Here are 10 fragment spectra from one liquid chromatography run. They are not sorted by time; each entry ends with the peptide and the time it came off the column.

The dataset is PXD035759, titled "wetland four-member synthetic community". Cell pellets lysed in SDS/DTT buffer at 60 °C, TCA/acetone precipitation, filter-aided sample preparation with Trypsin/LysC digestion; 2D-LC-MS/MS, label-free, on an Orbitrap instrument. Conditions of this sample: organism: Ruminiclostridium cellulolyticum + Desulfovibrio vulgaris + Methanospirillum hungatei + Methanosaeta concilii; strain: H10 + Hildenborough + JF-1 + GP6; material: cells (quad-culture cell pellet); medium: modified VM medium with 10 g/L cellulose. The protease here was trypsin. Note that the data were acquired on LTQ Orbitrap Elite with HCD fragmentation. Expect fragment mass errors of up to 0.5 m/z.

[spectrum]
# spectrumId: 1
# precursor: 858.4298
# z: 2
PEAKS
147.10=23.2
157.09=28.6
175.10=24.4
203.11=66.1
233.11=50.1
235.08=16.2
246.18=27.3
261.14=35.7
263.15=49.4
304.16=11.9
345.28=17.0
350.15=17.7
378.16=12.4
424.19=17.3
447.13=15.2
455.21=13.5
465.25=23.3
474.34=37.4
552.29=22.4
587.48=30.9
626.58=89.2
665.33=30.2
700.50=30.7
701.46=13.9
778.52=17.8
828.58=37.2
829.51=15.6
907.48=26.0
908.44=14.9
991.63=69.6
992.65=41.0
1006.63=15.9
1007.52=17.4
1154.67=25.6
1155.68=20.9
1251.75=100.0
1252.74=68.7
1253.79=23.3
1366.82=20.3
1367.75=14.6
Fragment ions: 147.10 y1, 246.18 y2, 345.28 y3, 474.34 y4, 587.48 y5, 700.50 y6, 828.58 y7, 991.63 y8, 1154.67 y9, 1251.75 y10, 626.58 y10(2+), 1366.82 y11, 203.11 b2, 350.15 b3, 465.25 b4, 447.13 b4-H2O, 175.10 a2, 701.46 y6+i, 829.51 y7+i, 992.65 y8+i, 1155.68 y9+i, 1252.74 y10+i, 1367.75 y11+i
Sequence: SDFDPYYQLIEVVK (high, 99%)
Recorded at 51.6 min

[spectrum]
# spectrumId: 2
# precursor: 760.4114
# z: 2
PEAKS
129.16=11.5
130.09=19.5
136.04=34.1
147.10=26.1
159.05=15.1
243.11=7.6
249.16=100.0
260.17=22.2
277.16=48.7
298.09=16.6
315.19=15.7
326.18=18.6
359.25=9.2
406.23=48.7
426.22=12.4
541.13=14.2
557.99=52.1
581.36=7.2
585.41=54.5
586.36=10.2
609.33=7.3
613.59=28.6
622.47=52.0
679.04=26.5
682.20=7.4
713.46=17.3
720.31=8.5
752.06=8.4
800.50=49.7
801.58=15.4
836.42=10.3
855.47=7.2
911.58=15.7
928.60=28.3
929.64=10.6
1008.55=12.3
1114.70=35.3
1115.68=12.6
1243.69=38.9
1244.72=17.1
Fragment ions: 147.10 y1, 260.17 y2, 359.25 y3, 585.41 y5, 713.46 y6, 800.50 y7, 928.60 y8, 1114.70 y9, 557.99 y9(2+), 1243.69 y10, 622.47 y10(2+), 679.04 y11(2+), 277.16 b2, 406.23 b3, 720.31 b5, 581.36 b9(2+), 129.16 y1-H2O, 130.09 y1-NH3, 243.11 y2-NH3, 911.58 y8-NH3, 613.59 y10-H2O(2+), 249.16 a2, 159.05 immonium W, 586.36 y5+i, 801.58 y7+i, 929.64 y8+i, 1115.68 y9+i, 1244.72 y10+i
Sequence: YLEWQSKPEVIK (high, 99%)
Recorded at 30.5 min

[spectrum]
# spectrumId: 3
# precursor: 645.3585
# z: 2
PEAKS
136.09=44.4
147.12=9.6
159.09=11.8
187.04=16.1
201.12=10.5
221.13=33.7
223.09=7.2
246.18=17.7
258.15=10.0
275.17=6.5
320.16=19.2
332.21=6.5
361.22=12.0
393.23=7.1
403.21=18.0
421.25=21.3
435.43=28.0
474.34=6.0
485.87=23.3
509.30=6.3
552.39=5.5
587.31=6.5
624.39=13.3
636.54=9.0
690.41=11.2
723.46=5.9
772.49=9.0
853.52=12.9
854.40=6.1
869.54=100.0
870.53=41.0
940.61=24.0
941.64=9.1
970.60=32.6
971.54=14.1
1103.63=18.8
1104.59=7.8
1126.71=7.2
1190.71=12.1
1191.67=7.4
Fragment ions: 147.12 y1, 246.18 y2, 361.22 y3, 474.34 y4, 587.31 y5, 772.49 y7, 869.54 y8, 435.43 y8(2+), 970.60 y9, 485.87 y9(2+), 1126.71 y11, 221.13 b2, 320.16 b3, 421.25 b4, 403.21 b4-H2O, 393.23 a4, 636.54 precursor-H2O(2+), 870.53 y8+i, 971.54 y9+i
Sequence: YGVTPGQLIDVK (high, 99%)
Recorded at 37.0 min

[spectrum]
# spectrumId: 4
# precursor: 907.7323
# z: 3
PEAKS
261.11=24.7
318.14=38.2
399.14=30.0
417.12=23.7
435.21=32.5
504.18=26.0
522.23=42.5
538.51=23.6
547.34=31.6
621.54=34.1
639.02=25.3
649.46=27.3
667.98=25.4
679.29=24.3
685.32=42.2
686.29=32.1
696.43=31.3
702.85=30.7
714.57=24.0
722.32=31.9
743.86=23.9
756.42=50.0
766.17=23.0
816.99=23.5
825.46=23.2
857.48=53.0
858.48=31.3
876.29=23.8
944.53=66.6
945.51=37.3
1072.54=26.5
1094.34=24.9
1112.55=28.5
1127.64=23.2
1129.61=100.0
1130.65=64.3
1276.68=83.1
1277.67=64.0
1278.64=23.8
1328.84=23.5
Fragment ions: 261.11 y2, 435.21 y4, 522.23 y5, 685.32 y6, 756.42 y7, 857.48 y8, 944.53 y9, 1072.54 y10, 1129.61 y11, 1276.68 y12, 639.02 y12(2+), 318.14 b3, 825.46 b16(2+), 679.29 y13-H2O(2+), 399.14 b4-H2O, 714.57 b14-H2O(2+), 417.12 b4 or y4-H2O, 504.18 b5 or y5-H2O, 1112.55 b11 or y11-NH3, 858.48 y8+i, 945.51 y9+i, 1130.65 y11+i, 1277.67 y12+i
Sequence: ESTVSGTDSM[Oxidation]TFSVFGQSTAYSSSNK (high, 99%)
Recorded at 39.2 min

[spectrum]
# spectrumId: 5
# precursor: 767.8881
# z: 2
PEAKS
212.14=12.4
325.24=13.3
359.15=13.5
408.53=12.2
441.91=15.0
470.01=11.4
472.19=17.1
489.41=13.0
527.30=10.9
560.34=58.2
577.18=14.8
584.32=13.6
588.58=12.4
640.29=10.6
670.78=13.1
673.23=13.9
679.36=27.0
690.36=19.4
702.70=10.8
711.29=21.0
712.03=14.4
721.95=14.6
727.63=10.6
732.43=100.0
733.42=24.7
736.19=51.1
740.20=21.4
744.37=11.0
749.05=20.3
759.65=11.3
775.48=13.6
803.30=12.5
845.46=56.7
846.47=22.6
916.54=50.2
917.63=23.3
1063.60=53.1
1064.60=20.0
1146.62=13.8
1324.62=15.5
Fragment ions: 560.34 y6, 732.43 y8, 845.46 y9, 916.54 y10, 1063.60 y11, 1324.62 y13, 711.29 y14(2+), 325.24 b3, 472.19 b4, 690.36 b6, 803.30 b7, 673.23 b6-NH3, 775.48 a7, 733.42 y8+i, 846.47 y9+i, 917.63 y10+i, 1064.60 y11+i
Sequence: LPNM[Oxidation]FAIGDGAGVTR (high, 99%)
Recorded at 33.2 min

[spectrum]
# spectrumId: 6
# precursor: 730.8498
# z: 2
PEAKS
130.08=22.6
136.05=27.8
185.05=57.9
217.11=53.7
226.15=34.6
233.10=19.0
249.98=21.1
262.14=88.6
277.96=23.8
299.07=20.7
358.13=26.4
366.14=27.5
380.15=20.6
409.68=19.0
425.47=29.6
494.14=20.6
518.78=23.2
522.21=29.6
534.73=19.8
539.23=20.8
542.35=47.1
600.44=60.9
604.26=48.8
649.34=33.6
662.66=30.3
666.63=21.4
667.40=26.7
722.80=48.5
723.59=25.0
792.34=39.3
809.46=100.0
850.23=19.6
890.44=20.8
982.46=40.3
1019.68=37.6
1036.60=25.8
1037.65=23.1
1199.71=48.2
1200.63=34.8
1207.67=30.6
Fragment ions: 809.46 y6, 1036.60 y8, 518.78 y8(2+), 1199.71 y9, 425.47 b3, 539.23 b4, 130.08 y1-NH3, 358.13 y3-H2O, 522.21 b4-NH3, 262.14 y2 or b2, 600.44 y9(2+) or b9(2+), 722.80 precursor-NH3(2+), 136.05 immonium Y, 1200.63 y9+i
Sequence: FNYNIYNRNDK (high, 99%)
Recorded at 23.9 min

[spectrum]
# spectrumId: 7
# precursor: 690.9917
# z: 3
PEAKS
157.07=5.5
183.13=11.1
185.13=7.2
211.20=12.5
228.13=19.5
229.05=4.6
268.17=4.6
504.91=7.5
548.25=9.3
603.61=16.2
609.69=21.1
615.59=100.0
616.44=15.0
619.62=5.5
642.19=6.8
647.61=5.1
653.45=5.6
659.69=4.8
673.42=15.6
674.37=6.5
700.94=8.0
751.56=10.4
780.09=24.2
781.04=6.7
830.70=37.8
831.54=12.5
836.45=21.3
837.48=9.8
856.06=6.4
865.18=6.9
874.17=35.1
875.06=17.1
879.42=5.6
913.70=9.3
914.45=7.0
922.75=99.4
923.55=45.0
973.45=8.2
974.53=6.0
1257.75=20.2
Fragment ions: 673.42 y7, 836.45 y8, 973.45 y9, 619.62 y11(2+), 700.94 y12(2+), 751.56 y13(2+), 780.09 y14(2+), 830.70 y15(2+), 874.17 y16(2+), 922.75 y17(2+), 615.59 y17(3+), 228.13 b2, 157.07 y1-H2O, 865.18 y16-H2O(2+), 913.70 y17-H2O(2+), 211.20 b2-NH3, 548.25 y15-H2O(3+) or y15-NH3(3+), 674.37 y7+i, 837.48 y8+i, 974.53 y9+i
Sequence: LNPSTGTYTYHYGNGNVGR (high, 99%)
Recorded at 25.0 min

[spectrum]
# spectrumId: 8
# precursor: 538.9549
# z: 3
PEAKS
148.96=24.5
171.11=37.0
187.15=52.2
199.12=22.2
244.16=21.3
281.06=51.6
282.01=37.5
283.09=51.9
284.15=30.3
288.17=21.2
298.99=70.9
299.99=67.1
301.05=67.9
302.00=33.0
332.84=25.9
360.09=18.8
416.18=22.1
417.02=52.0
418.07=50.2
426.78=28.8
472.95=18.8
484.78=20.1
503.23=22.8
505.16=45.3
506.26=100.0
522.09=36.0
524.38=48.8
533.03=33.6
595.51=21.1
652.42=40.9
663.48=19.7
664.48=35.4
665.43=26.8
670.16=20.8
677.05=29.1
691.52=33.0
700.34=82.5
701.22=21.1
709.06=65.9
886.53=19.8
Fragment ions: 244.16 y2, 700.34 y6, 886.53 y8, 522.09 y10(2+), 595.51 y11(2+), 652.42 y12(2+), 709.06 y13(2+), 506.26 y14(3+), 199.12 b2, 171.11 a2, 472.95 y13(3+) or y4, 533.03 precursor-H2O(3+), 701.22 y6+i
Sequence: VVLNM[Oxidation]GVGEVKDNPK (high, 99%)
Recorded at 21.5 min

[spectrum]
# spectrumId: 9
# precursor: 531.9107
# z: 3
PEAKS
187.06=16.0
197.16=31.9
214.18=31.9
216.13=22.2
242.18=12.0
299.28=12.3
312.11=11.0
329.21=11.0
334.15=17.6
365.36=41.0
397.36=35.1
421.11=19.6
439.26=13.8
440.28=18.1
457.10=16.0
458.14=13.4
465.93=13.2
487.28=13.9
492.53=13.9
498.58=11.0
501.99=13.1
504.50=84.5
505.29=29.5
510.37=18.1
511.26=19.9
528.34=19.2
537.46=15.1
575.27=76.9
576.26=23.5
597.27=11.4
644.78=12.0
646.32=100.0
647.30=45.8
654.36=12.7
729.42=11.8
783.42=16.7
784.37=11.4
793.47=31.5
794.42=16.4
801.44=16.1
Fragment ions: 504.50 y4, 575.27 y5, 646.32 y6, 793.47 y7, 397.36 y7(2+), 242.18 b2, 329.21 b3, 528.34 b5, 801.44 b8, 487.28 y4-NH3, 312.11 b3-NH3, 439.26 b4-H2O, 440.28 b4-NH3, 511.26 b5-NH3, 597.27 b6-H2O, 654.36 b7-H2O, 783.42 b8-H2O, 465.93 b9-H2O(2+), 214.18 a2, 510.37 b10(2+) or b5-H2O, 576.26 y5+i, 647.30 y6+i, 794.42 y7+i
Sequence: QISQASGEM[Oxidation]AANNEK (high, 99%)
Recorded at 10.9 min

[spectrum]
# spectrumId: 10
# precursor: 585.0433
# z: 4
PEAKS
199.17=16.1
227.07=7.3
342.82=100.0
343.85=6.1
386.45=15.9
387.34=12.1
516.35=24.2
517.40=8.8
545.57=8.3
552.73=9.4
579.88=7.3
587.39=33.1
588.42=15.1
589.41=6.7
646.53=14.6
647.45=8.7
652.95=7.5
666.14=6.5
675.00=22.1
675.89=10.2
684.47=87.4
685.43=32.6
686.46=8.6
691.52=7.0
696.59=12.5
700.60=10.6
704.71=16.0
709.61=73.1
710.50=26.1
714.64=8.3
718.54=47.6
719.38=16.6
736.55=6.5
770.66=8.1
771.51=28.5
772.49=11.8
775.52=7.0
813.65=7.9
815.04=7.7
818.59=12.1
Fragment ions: 387.34 y3, 516.35 y4, 587.39 y5, 684.47 y6, 342.82 y6(2+), 771.51 y7, 386.45 y7(2+), 704.71 y20(3+), 545.57 b10(2+), 646.53 b12(2+), 675.00 b13(2+), 718.54 b14(2+), 579.88 b11-H2O(2+), 709.61 b14-H2O(2+), 818.59 b16-H2O(2+), 199.17 a2, 517.40 y4+i, 588.42 y5+i, 685.43 y6+i, 772.49 y7+i
Sequence: IIDLHTHSTASDGSMSPAELVR (high, 99%)
Recorded at 41.4 min